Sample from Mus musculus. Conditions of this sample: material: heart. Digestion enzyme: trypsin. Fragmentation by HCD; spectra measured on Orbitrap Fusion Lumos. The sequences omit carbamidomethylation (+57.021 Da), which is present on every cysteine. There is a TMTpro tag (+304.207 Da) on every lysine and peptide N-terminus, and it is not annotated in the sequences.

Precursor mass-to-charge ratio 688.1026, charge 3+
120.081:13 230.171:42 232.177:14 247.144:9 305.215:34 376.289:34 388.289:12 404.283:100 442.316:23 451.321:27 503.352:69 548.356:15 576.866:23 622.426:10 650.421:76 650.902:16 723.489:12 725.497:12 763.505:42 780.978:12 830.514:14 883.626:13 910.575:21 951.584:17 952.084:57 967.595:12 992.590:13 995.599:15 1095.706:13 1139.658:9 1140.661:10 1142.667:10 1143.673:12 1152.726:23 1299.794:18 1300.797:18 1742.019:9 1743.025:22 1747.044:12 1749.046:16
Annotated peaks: y1 +K 451.32, y2 +K 883.63, y2^2 442.32, y4 +PD 1095.71, y4^2 548.36, y5 +G 1152.73, y5^2 576.87, y6 +F 1299.79, b1 +V 404.28, b2 +V 503.35, b3 +F 650.42, b4 +I 763.51, b5 +F 910.58, b6 +G 967.60, a1 376.29, a3 622.43, int(VF) 247.14, F immonium 120.08, tag ion 305.22, y6+i 1300.80
Candidate: VVFIFGPDKK
Confidence: 0.99
Lower-ranked matches: n/a
Modified residues: only the fixed ones; Calculated mass: 2061.2808 Da; Cleavages seen: 8 of 9; Protein: Peroxiredoxin-6 (Prdx6, O08709); Location: 133-142